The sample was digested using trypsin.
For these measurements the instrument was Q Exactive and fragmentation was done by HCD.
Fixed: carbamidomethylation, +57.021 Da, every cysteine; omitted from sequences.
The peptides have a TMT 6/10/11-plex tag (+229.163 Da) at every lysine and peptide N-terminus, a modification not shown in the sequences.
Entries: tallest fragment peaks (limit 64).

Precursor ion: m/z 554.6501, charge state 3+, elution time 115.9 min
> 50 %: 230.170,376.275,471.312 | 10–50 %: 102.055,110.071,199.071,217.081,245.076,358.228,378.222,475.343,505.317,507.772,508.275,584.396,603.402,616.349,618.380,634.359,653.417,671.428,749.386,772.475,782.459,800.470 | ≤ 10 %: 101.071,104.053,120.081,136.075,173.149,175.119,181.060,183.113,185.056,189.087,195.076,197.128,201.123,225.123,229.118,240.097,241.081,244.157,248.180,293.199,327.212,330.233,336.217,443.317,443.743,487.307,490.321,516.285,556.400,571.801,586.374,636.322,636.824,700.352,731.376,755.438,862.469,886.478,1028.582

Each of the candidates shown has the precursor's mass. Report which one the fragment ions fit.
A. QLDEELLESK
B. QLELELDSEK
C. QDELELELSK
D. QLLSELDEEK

Answer: D
Match counts for b and y ions: 3 for A, 4 for B, 2 for C and 11 for D.

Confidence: confident, 99%
Matched peaks:
- y1, 376.275
- y2, 505.317
- y3, 634.359
- y4, 749.386
- y5, 862.469
- b1, 358.228
- b2, 471.312
- b3, 584.396
- b4, 671.428
- b5, 800.470
- b7, 1028.582
- y2-18, 487.307
- y2-18^2+, 244.157
- y3-18, 616.349
- y4-18, 731.376
- b4-18, 653.417
- b5-18, 782.459
- a1, 330.233
- a2, 443.317
- a3, 556.400
- a5, 772.475
- internal LS-18, 183.113
- internal SE-28, 189.087
- internal SE-18, 199.071
- internal LS, 201.123
- internal SE, 217.081
- internal LD, 229.118
- internal DE, 245.076
- immonium Q, 101.071
- immonium E, 102.055
- cleaved tag, 230.170
Likely co-fragmented peptide: FLQHMQQEQIVQVK (4+, m/z 554.31): y2 475.343, b2 490.321, y3 603.402, b3 618.380, b4 755.438, b5 886.478